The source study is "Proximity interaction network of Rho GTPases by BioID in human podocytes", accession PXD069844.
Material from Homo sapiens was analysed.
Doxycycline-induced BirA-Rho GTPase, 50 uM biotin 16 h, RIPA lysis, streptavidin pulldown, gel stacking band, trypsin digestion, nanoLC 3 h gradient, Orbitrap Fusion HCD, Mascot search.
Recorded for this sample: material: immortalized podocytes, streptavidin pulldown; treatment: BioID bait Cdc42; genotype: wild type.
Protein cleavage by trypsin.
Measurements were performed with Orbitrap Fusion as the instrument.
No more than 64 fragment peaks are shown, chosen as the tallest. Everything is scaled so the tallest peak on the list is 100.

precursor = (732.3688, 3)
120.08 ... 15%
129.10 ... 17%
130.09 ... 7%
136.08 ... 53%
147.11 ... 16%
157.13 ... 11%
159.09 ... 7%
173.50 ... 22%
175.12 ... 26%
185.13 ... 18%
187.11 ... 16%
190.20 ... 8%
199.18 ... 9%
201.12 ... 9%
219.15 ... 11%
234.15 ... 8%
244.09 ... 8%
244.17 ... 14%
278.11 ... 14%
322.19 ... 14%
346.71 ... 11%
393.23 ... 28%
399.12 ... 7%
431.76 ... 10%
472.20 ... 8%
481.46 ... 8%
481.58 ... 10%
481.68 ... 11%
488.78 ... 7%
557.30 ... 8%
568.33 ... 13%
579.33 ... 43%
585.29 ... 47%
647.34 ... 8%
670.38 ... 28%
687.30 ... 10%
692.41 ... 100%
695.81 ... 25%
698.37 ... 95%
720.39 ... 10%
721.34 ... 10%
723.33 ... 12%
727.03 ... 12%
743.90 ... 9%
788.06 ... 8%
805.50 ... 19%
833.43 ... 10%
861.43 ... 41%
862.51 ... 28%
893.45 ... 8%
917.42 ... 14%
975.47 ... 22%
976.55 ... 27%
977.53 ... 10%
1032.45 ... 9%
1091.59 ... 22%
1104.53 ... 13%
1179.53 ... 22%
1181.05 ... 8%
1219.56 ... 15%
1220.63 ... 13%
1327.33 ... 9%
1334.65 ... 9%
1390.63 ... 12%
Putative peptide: RGPC(cm)IIYNEDNGIIK(cm)AFR
Certainty: 0.75
Alternative assignments: none of these - 0.25
Assigned peaks: 120.08: Imm-F | 136.08: Imm-Y | 175.12: y(1) | 244.09: internal-NE | 278.11: internal-YN | 322.19: y(2) | 346.71: y(5)++ | 393.23: y(3) | 431.76: y(7)++ | 472.20: b(4) | 488.78: y(8)++ | 579.33: y(4) | 585.29: b(5) | 670.38: a(6) | 687.30: b(12)-NH3++ | 692.41: y(5) | 695.81: b(12)++ | 698.37: b(6) | 805.50: y(6) | 861.43: b(7) | 862.51: y(7) | 975.47: b(8) | 976.55: y(8) | 1091.59: y(9) | 1104.53: b(9) | 1219.56: b(10) | 1220.63: y(10) | 1334.65: y(11) | 1390.63: b(12)